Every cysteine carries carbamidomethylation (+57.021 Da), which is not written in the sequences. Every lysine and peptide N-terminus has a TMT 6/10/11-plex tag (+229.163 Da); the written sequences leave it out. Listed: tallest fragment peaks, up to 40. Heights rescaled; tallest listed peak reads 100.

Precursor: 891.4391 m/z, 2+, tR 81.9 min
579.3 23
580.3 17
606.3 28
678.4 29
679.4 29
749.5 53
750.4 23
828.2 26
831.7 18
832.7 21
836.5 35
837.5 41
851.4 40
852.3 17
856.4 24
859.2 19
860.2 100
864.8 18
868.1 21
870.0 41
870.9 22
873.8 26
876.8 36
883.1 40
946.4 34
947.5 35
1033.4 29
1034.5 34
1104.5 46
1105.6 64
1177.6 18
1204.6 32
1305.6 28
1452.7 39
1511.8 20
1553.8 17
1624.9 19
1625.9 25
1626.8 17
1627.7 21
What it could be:
1) TFTVASPNESSCPR [80%]
Interpreted peaks: b5 = 749.5 | y10 = 1104.5 | b6 = 836.5 | y8 = 946.4 | y9 = 1033.4 | b4 = 678.4 | y5 = 606.3 | b3 = 579.3 | b5 iso1 = 750.4

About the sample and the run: Source organism: Mus musculus. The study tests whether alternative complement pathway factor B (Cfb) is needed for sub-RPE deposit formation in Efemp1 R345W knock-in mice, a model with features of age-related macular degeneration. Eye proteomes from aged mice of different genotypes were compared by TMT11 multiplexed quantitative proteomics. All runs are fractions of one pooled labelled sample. Cleaved with trypsin. Tandem mass spectra were obtained on Orbitrap Fusion Lumos by means of CID fragmentation. Expect fragment mass errors of up to 0.5 m/z.